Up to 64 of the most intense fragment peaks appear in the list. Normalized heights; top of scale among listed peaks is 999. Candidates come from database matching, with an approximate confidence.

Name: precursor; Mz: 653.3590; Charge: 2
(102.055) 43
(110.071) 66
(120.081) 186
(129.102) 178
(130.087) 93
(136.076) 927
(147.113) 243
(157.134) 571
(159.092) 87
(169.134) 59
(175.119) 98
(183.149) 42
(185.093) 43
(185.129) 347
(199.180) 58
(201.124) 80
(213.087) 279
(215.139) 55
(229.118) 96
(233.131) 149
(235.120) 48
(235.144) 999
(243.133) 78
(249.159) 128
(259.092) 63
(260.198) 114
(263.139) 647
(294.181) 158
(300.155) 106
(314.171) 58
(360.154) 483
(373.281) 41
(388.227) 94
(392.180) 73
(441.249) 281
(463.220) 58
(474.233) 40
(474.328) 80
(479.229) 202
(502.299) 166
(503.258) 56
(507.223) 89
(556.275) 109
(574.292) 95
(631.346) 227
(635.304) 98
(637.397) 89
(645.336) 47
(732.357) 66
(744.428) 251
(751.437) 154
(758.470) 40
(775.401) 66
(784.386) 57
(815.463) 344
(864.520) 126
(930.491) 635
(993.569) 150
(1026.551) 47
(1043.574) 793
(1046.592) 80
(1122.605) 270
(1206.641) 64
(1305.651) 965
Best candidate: VYLDALENQLK (confident, 99%)
Elemental formula: C59H96N14O19
Calculated mass: 1304.6976 Da
Precursor error: +4.5 ppm
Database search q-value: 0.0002
Source protein: PX domain-containing protein (SMACR_04449, A0A8S8ZUJ2)
Location: 340-350
Neutral mass: 1304.703 Da
Ions assigned:
(102.055) 43 "imm E"
(110.071) 66 "?"
(120.081) 186 "?"
(129.102) 178 "y1-H2O+"
(130.087) 93 "y1-NH3+"
(136.076) 927 "imm Y"
(147.113) 243 "y1+"
(157.134) 571 "int AL-CO"
(159.092) 87 "?"
(169.134) 59 "?"
(175.119) 98 "?"
(183.149) 42 "?"
(185.093) 43 "?"
(185.129) 347 "int AL"
(199.180) 58 "?"
(201.124) 80 "int LD-CO"
(213.087) 279 "?"
(215.139) 55 "int LE-CO"
(229.118) 96 "int LD"
(233.131) 149 "?"
(235.120) 48 "?"
(235.144) 999 "a2+"
(243.133) 78 "int LE"
(249.159) 128 "?"
(259.092) 63 "?"
(260.198) 114 "y2+"
(263.139) 647 "b2+"
(294.181) 158 "?"
(300.155) 106 "int LDA"
(314.171) 58 "int ALE"
(360.154) 483 "?"
(373.281) 41 "?"
(388.227) 94 "?"
(392.180) 73 "int YLD"
(441.249) 281 "?"
(463.220) 58 "int YLDA"
(474.233) 40 "?"
(474.328) 80 "?"
(479.229) 202 "?"
(502.299) 166 "y4+"
(503.258) 56 "?"
(507.223) 89 "?"
(556.275) 109 "?"
(574.292) 95 "?"
(631.346) 227 "y5+"
(635.304) 98 "?"
(637.397) 89 "?"
(645.336) 47 "?"
(732.357) 66 "?"
(744.428) 251 "y6+"
(751.437) 154 "?"
(758.470) 40 "?"
(775.401) 66 "?"
(784.386) 57 "?"
(815.463) 344 "y7+"
(864.520) 126 "?"
(930.491) 635 "y8+"
(993.569) 150 "?"
(1026.551) 47 "y9-NH3+"
(1043.574) 793 "y9+"
(1046.592) 80 "?"
(1122.605) 270 "?"
(1206.641) 64 "y10+"
(1305.651) 965 "?"

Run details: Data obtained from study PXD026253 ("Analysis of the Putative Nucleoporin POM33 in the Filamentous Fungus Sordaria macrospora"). Source organism: Sordaria macrospora. Recorded for this sample: material: mycelium; medium: biomalt maize medium (BMM), liquid; time: 3 days growth; extract: anti-TagRFP-T pulldown, in-gel tryptic digest. Proteins were digested with trypsin. For these measurements the instrument was Q Exactive HF. Fragments with a clear isotope pattern were recalculated as singly charged ions.